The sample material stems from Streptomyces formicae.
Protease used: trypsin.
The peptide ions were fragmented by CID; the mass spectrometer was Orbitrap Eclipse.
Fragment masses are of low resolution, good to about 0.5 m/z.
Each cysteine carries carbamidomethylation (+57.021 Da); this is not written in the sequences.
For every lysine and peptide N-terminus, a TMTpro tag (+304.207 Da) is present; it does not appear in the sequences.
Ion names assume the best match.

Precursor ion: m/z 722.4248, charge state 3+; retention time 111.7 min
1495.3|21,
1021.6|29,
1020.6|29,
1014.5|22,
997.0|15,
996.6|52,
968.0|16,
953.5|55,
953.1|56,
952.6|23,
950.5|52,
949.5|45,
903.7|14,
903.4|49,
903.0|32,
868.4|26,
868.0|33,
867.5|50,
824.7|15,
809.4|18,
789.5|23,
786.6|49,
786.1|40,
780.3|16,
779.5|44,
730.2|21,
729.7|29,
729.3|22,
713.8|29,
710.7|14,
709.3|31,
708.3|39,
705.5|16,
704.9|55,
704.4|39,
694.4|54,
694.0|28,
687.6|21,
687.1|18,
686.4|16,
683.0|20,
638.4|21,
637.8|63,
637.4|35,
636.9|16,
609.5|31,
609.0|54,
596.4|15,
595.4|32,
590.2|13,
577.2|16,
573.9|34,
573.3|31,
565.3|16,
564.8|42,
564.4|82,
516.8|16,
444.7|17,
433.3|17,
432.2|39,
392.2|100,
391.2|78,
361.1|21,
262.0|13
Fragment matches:
m/z 262.0: y(2) +SR
m/z 361.1: y(3) +V
m/z 432.2: y(4) +A
m/z 595.4: y(5) +Y
m/z 708.3: y(6) +I
m/z 779.5: y(7) +A
m/z 949.5: y(9) +GL
m/z 1020.6: y(10) +A
m/z 789.5: b(5)
m/z 573.3: b(9)^2+
m/z 609.0: b(10)^2+ +A
m/z 637.8: b(11)^2+ +G
m/z 694.0: b(12)^2+ +L
m/z 786.1: b(14)^2+ +AI
m/z 867.5: b(15)^2+ +Y
m/z 903.4: b(16)^2+ +A
m/z 952.6: b(17)^2+ +V
m/z 1014.5: b(8)-H2O
m/z 564.4: b(9)-H2O^2+
m/z 729.3: b(13)^2+ or y(15)-H2O^2+
m/z 596.4: y(5) isotope
m/z 780.3: y(7) isotope
Match: INGTVVGSLAGLAIYAVSR [90%]
Calculated mass: 2164.2540 Da; Matched intensity: 37%; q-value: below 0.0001; Source protein: Putative membrane protein (KY5_3025c, A0A291Q993); Protein positions: 459-477; Protein's organism: Streptomyces formicae; Neutral mass: 2164.253 Da